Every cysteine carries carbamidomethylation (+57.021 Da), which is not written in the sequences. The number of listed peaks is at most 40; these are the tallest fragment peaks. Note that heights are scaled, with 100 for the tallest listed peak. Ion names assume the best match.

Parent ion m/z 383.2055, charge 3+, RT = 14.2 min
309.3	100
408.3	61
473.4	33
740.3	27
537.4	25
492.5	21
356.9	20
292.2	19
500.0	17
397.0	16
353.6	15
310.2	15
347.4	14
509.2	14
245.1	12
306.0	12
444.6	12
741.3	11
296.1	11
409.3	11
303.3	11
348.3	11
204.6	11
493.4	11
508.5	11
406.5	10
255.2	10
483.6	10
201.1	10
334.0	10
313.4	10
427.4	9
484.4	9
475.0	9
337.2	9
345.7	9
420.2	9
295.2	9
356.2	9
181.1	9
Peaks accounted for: y1 (181.1), y2 (309.3), y3 (408.3), y4 (537.4), b2 (296.1), b6 (740.3), b7^2 (420.2), y2-NH3 (292.2), y3 13C (409.3), b6 13C (741.3)
Candidate peptides:
- YK[Label:2H(4)]AEDEVQR[Label:13C(6)]: 99%
Modified residues: a SILAC label on K2 and a heavy SILAC label on R9
Formula: C42[13C]6H72[2H]4N14O18
Precursor error: +2.8 ppm
Explained intensity: 43%
Bond coverage: 5 of 8
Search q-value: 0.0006
Stretches of unproven order: Y1-K2, A3-D5

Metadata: Source species: Homo sapiens. Conditions of this sample: strain: RPE-1; material: cell lysate; extract: GFP nanotrap immunoprecipitation; silac channels: GFP (light), GFP-SNX3 (medium), GFP-SNX12 (heavy). Digest: trypsin. MS instrument: LTQ Orbitrap Velos | fragmentation: CID. Fragment m/z values are accurate only to about 0.5.